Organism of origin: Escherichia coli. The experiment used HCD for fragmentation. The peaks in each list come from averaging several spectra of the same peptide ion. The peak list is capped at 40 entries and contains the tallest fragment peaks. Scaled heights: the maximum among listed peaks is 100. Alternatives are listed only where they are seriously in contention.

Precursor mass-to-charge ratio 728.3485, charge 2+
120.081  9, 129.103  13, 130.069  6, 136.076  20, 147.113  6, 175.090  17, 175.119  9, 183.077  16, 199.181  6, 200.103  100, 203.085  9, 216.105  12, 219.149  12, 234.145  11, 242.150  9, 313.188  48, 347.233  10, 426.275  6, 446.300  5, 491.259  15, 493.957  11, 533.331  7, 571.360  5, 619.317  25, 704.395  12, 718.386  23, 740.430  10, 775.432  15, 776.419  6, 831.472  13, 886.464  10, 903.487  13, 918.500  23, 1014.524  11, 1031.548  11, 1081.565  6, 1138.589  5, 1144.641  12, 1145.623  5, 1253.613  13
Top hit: MAN[+0.9840]GYSLVQGSTAR (prob. 99%)
Modifications: deamidation on N3 | Molecular formula: C60H98N18O22S | Intensity explained: 31% | Species: Escherichia coli
Peak annotations: y6 619.317 | y9 918.500 | y7 718.386 | imm(Y) 136.076 | a2 175.090 | y5 491.259 | y8 831.472 | y12 1253.613 | y1 175.119 | b2 203.085 | y10 1081.565 | y11 1138.589